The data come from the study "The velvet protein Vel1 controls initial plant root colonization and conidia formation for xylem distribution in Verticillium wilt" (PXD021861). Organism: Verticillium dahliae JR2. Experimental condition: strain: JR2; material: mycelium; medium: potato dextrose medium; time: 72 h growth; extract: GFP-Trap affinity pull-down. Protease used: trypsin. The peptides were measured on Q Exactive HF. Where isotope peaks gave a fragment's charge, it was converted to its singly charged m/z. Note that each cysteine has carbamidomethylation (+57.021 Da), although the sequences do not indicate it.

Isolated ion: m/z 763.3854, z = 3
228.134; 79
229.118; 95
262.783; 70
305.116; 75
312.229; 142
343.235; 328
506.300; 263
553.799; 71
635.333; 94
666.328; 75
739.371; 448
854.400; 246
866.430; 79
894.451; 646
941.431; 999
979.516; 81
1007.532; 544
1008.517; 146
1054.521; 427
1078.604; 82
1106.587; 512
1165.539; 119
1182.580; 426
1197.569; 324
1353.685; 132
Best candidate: RPYTFTQLVQLSDGSTFTAR, strong
Mods: none
Molecular formula: C102H158N28O32
Precursor error: -11.1 ppm
Intensity explained: 71%
Species: Verticillium dahliae
Measured neutral mass: 2287.134 Da
Order not fixed by the main ion series: R1-Q7, G14-R20
Identified fragments:
228.134: int. VQ
553.799: b9^2+
739.371: y7
854.400: y8
894.451: b7
941.431: y9
1007.532: b8
1054.521: y10
1078.604: a9
1106.587: b9
1165.539: y11-NH3
1182.580: y11